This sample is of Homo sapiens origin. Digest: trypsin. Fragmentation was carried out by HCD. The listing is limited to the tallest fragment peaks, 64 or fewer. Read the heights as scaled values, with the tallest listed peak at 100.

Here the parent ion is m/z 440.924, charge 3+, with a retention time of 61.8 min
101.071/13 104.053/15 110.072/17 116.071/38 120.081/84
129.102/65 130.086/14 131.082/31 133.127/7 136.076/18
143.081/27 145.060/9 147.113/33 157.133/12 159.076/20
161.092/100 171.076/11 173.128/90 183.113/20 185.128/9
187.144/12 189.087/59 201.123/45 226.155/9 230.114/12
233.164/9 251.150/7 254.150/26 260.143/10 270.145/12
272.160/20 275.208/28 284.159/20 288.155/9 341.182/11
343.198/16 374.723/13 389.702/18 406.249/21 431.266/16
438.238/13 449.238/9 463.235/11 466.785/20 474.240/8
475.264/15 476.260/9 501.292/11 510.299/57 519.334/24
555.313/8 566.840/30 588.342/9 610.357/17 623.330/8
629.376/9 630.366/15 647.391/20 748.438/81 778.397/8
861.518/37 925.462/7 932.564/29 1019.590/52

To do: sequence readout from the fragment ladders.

The 3+ precursor at m/z 440.924 corresponds to a neutral mass of 1319.750 Da.

y ladder, starting at 19.018 for water plus a proton, read from the C-terminus:
y1 147.113: +128.095 = K
y2 275.208: +128.095 = K
y3 406.249: +131.041 = M
y4 519.334: +113.085 = L/I
y5 647.391: +128.057 = Q
y6 748.438: +101.047 = T
y7 861.518: +113.080 = L/I
y8 932.564: +71.046 = A
y9 1019.590: +87.026 = S
Delta mass, final y ion to intact peptide (MH+): 301.17 = a gap of unknown composition

So far the sequence reads [301.17 Da]SALTQLMKK, with masses in place of the unread parts. L = Leu or Ile.

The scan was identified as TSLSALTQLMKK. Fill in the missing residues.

The gap of 301.17 is TSL, calculated 301.164.
The peptide's calculated mass is 1319.748 Da.

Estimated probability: 0.99
Fragment assignments:
- 147.113: y1
- 275.208: y2
- 406.249: y3
- 519.334: y4
- 647.391: y5
- 748.438: y6
- 374.723: y6^2+
- 861.518: y7
- 431.266: y7^2+
- 932.564: y8
- 466.785: y8^2+
- 1019.590: y9
- 510.299: y9^2+
- 566.840: y10^2+
- 610.357: y11^2+
- 189.087: b2
- 129.102: y1-H2O
- 130.086: y1-NH3
- 630.366: y5-NH3
- 501.292: y9-H2O^2+
- 171.076: b2-H2O
- 284.159: b3-H2O
- 555.313: b6-H2O
- 161.092: a2
- 131.082: int(SA-CO)
- 157.133: int(AL-CO)
- 159.076: int(SA)
- 173.128: int(SL-CO)
- 183.113: int(SL-H2O)
- 185.128: int(AL)
- 201.123: int(SL)
- 230.114: int(TQ)
- 254.150: int(LSA-H2O)
- 260.143: int(MK)
- 270.145: int(SLS-H2O)
- 272.160: int(LSA)
- 288.155: int(SLS)
- 343.198: int(LTQ)
- 474.240: int(TQLM)
- 101.071: immonium Q
- 104.053: immonium M